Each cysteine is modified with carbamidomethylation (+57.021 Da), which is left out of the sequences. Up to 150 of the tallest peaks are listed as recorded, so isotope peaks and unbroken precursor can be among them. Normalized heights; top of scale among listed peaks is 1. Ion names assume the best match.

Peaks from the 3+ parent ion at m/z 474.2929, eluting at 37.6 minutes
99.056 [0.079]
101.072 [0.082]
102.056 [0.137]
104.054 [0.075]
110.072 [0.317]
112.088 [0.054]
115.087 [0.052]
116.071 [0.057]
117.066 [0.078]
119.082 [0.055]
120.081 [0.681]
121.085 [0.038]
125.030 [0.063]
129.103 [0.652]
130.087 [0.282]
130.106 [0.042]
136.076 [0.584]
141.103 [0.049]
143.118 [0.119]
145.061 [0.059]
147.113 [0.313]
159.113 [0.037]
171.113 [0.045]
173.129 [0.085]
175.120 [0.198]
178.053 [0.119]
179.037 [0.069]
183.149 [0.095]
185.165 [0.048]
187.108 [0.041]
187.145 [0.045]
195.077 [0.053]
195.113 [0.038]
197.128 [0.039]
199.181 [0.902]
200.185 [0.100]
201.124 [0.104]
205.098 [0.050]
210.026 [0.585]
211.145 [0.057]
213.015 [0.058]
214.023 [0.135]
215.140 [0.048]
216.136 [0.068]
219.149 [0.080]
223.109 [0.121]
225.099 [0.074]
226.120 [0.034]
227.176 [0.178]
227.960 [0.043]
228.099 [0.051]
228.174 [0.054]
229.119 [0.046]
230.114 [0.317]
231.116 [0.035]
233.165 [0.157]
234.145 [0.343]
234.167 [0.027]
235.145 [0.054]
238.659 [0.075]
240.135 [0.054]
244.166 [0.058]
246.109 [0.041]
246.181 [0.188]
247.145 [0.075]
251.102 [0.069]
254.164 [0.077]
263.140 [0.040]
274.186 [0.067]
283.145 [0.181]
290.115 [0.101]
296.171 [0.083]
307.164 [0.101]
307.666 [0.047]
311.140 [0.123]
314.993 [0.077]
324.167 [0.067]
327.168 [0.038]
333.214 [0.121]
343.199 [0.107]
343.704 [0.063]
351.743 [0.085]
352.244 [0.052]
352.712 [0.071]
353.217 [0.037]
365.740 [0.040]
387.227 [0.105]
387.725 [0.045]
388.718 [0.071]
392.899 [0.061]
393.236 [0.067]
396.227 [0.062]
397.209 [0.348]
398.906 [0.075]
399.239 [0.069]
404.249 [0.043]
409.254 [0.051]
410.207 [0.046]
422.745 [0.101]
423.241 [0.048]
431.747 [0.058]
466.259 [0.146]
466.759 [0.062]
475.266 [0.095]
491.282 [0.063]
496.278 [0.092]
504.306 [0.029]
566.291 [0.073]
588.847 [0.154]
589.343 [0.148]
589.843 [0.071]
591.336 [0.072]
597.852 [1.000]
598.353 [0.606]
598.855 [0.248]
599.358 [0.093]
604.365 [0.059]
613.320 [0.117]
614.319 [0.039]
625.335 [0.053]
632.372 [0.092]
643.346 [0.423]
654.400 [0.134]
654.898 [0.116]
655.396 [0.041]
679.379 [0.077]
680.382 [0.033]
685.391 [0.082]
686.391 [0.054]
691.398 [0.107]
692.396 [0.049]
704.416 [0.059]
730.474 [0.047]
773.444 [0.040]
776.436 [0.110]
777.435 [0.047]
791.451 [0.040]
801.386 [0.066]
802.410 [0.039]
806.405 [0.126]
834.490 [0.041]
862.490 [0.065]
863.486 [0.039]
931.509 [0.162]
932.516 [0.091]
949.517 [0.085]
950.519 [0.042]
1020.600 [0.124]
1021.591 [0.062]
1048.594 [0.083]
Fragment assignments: y1 (147.113) | y2 (246.181) | y3 (333.214) | y4 (404.249) | y5 (491.282) | y6 (604.365) | y7 (691.398) | y11^2 (597.852) | y11^3 (398.906) | y12^2 (654.400) | b2 (227.176) | b6 (730.474) | b6^2 (365.740) | b7^2 (409.254) | y1-H2O (129.103) | y1-NH3 (130.087) | y4-NH3 (387.227) | y11-H2O^2 (588.847) | a2 (199.181) | int SAS-H2O (228.099) | int SAS (246.109) | int PRIH (504.306) | int PRIHS (591.336) | imm(H) (110.072) | imm(R-NH3) (112.088) | y1-H2O M+1 (130.106) | a2 M+1 (200.185) | y11^3 M+1 (399.239) | y11^2 M+1 (598.353) | y11^2 M+2 (598.855) | y11^2 M+3 (599.358) | y12^2 M+1 (654.898) | y12^2 M+2 (655.396) | y7 M+1 (692.396)
Possible peptides:
1) LLPRIHSLSASVK (confidence 99%)
Mods: none
Intensity explained: 36%
Backbone bonds with an ion: 9 of 12
Residues whose order the peaks leave open: P3-H6

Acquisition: The digest was prepared with trypsin. Which instrument and fragmentation? Q Exactive HF and HCD.